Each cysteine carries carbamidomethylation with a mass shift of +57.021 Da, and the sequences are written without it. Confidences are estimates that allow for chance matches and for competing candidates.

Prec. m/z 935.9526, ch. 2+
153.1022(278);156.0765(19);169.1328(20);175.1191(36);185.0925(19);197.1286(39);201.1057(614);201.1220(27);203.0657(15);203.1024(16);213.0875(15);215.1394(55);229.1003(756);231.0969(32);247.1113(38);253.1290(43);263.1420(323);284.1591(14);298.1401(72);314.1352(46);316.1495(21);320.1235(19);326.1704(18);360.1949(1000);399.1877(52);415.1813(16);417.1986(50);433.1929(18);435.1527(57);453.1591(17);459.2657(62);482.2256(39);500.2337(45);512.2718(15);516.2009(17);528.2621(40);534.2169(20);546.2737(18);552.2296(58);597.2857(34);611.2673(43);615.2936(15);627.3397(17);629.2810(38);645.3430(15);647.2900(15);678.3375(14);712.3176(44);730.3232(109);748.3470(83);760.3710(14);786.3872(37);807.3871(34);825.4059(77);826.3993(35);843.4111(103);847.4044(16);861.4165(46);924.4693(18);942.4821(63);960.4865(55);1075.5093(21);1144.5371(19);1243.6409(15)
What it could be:
1) DSITTETLVDSSYVPMI	99%
Modifications: none | Formula: C81H131N17O31S | Error: -0.6 ppm | Explained intensity: 76% | Backbone bonds with an ion: 11 of 16 | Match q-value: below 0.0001 | Protein match: Sulfonate ABC transporter, periplasmic sulfonate-binding protein (SPO3620, Q5LME3) | Order taken from the database: D1-S2, T5-E6, S11-Y13, M16-I17
Peak labels:
m/z 263.1420: y(2)+ +MI
m/z 360.1949: y(3)+ +P
m/z 459.2657: y(4)+ +V
m/z 203.0657: b(2)+ +DS
m/z 316.1495: b(3)+ +I
m/z 417.1986: b(4)+ +T
m/z 647.2900: b(6)+ +TE
m/z 748.3470: b(7)+ +T
m/z 861.4165: b(8)+ +L
m/z 960.4865: b(9)+ +V
m/z 1075.5093: b(10)+ +D
m/z 298.1401: b(3)-H2O+
m/z 399.1877: b(4)-H2O+
m/z 500.2337: b(5)-H2O+
m/z 629.2810: b(6)-H2O+
m/z 730.3232: b(7)-H2O+
m/z 843.4111: b(8)-H2O+
m/z 942.4821: b(9)-H2O+
m/z 1144.5371: b(11)-H2O+
m/z 169.1328: internal VP-CO
m/z 185.0925: internal TT-H2O
m/z 197.1286: internal VP
m/z 201.1057: internal PM-CO
m/z 201.1220: internal SI
m/z 203.1024: internal TT
m/z 213.0875: internal TE-H2O
m/z 215.1394: internal IT
m/z 229.1003: internal PM
m/z 231.0969: internal TE
m/z 433.1929: internal TTET
m/z 453.1591: internal DSSY

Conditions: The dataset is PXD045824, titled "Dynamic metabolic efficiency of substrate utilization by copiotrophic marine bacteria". The study covers Alteromonas macleodii and Ruegeria pomeroyi DSS-3. Sample conditions: strain: DSS-3; material: cells; medium: acetate. The proteins were cleaved with trypsin. Mass spectrometer used: Orbitrap Fusion.